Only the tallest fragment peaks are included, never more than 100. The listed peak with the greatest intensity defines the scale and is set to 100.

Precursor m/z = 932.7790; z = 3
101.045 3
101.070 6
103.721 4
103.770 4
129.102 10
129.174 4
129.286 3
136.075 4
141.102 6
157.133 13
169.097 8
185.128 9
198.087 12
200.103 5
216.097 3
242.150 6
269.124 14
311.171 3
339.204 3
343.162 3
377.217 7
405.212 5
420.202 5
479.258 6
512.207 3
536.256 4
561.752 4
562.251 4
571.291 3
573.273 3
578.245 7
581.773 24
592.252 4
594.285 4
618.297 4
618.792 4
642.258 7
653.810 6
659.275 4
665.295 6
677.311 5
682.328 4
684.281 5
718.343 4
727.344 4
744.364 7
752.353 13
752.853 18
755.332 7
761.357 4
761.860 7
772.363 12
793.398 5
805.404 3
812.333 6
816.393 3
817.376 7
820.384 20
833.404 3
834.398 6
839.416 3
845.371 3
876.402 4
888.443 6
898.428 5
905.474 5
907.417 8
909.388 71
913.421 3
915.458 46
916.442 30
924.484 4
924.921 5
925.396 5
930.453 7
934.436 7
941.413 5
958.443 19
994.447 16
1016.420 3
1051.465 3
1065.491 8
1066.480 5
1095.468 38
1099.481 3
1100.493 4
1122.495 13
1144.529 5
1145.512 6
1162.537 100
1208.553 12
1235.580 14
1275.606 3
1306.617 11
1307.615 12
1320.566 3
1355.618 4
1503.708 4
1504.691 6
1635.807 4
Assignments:
mz,ion
479.258,y(4)
594.285,y(5) +D
820.384,y(7) +PE
907.417,y(8) +S
994.447,y(9) +S
1065.491,y(10) +A
1162.537,y(11) +P
581.773,y(11)^2
185.128,b(2) +AL
242.150,b(3) +G
405.212,b(4) +Y
536.256,b(5) +M
665.295,b(6) +E
793.398,b(7) +K
1122.495,b(10) +PCE
561.752,b(10)^2
1235.580,b(11) +I
618.297,b(11)^2
1306.617,b(12) +A
653.810,b(12)^2
761.357,b(14)^2 +QS
129.102,y(1)-18
1144.529,y(11)-18
1145.512,y(11)-17
1503.708,b(14)-18
1504.691,b(14)-17
752.353,b(14)-18^2
157.133,a(2)
377.217,a(4)
141.102,int PA-28
169.097,int PA
198.087,int QS-18
200.103,int AQ
216.097,int QS
343.162,int PASS
101.070,immonium Q
136.075,immonium Y
562.251,b(10)^2+i
752.853,b(14)-18^2+i
761.860,b(14)^2+i
1307.615,b(12)+i
Best match: ALGYMEKPCEIAQSIPASSPEDFNAK (prob. 0.99)
Theoretical neutral mass: 2795.3146 Da
Precursor error: +0.2 ppm
Matched intensity: 48%
Bond coverage: 17 of 25
Observed mass: 2795.315 Da

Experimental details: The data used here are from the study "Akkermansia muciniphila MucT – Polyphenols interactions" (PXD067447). In terms of species, the sample is from Akkermansia muciniphila ATCC BAA-835. Sample details: strain: MucT (ATCC BAA-835); material: cells; medium: basal medium; treatment: vehicle control; time: 21 h. For digestion, trypsin was used. Acquired on Orbitrap Exploris 480 with HCD.